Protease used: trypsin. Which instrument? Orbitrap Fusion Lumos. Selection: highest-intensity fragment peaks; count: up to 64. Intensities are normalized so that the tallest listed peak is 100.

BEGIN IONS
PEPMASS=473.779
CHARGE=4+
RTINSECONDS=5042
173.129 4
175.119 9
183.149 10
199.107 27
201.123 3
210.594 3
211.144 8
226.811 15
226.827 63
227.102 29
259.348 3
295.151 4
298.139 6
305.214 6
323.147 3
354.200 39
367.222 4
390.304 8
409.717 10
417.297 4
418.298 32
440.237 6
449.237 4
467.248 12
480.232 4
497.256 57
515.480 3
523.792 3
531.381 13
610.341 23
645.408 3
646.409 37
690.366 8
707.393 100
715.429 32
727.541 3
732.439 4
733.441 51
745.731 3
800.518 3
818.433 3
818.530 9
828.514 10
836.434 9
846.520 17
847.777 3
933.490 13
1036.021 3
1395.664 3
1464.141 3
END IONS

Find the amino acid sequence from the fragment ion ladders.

The neutral mass calculated from the precursor m/z 473.779 and charge 4+ is 1891.087 Da.

y fragments, read from the C-terminus, starting with one water and one proton (19.018):
y1 175.119: +156.101 = R
y 440.237: +265.118 = a gap consistent with H + Q
y 497.256: +57.019 = G
y 610.341: +113.085 = L/I
y 707.393: +97.052 = P
y 836.434: +129.041 = E
y 933.490: +97.056 = P
Whole peptide (MH+) minus the last y ion: 958.60 = a gap, not read here

b series read N-terminus first; origin at a proton (1.007):
b1 418.298: +417.291 = L/I with the terminal +304.21
b2 531.381: +113.083 = L/I
b3 646.409: +115.028 = D
b4 733.441: +87.032 = S
b5 846.520: +113.079 = L/I

Joining the ladders at b 846.520 and y 933.490: 113.09 = L/I

Reading, N- to C-terminus: [+304.2071]-LLDSLLPEPLG[265.118 Da]R (unresolved stretches are given as masses). Mass does not tell L from I, so L stands for either.

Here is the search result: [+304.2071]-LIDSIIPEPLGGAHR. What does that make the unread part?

GAH accounts for the 265.118 gap (calc. 265.117).
Whole peptide: calculated 1891.085 Da, measured 1891.087.

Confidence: very strong, 99%
Interpreted peaks: 173.129 [internal SI-CO]; 175.119 [y1]; 183.149 [internal IP-CO]; 199.107 [internal PE-CO]; 201.123 [internal SI]; 211.144 [internal IP]; 227.102 [internal PE]; 295.151 [y2-NH3]; 305.214 [cleaved tag]; 323.147 [internal GGAH]; 354.200 [y7^2+]; 390.304 [a1]; 409.717 [y8-H2O^2+]; 418.298 [b1]; 440.237 [y4]; 467.248 [y9^2+]; 480.232 [y5-NH3]; 497.256 [y5]; 523.792 [y10^2+]; 531.381 [b2]; 610.341 [y6]; 646.409 [b3]; 690.366 [y7-NH3]; 707.393 [y7]; 715.429 [b4-H2O]; 733.441 [b4]; 818.530 [a5]; 828.514 [b5-H2O]; 836.434 [y8]; 846.520 [b5]; 933.490 [y9]